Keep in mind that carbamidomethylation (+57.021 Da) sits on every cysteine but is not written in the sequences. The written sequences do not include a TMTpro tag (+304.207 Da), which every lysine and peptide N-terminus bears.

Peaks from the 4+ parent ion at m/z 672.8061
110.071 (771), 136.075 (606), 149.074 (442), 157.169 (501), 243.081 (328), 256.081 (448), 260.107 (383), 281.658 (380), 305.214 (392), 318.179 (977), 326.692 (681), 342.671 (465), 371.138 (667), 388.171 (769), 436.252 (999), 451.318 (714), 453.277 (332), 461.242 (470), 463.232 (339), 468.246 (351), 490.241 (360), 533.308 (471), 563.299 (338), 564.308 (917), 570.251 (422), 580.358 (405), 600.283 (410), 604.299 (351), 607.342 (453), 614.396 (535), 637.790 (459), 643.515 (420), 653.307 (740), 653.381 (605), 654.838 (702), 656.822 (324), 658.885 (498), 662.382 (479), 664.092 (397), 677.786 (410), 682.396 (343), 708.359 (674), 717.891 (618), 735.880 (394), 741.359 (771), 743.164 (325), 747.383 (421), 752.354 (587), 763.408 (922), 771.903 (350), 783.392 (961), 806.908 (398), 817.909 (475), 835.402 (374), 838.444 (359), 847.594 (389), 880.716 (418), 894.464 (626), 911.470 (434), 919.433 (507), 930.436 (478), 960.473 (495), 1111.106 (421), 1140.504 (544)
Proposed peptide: MQAQMQMQMQGGDGDGGALGHHV
Est. probability: 90%
Bond coverage: 7 of 22
Protein match: Septin-2 (SEPTIN2, Q15019)
Organism: Homo sapiens
Observed mass: 2687.195 Da
Matched peaks:
110.071: imm. H
281.658: y5^2
305.214: intact tag
436.252: b1
564.308: b2
607.342: a3
747.383: y8
763.408: b4
894.464: b5
919.433: y10

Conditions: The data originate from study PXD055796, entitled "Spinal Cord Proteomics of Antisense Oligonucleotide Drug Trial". Sample origin: Homo sapiens. Sample details: run type: fraction series; material: spinal cord tissue; extract: high-pH reversed-phase peptide fraction; fraction: 62. The peptides come from proteins digested with trypsin. Data were collected with HCD fragmentation on Orbitrap Astral.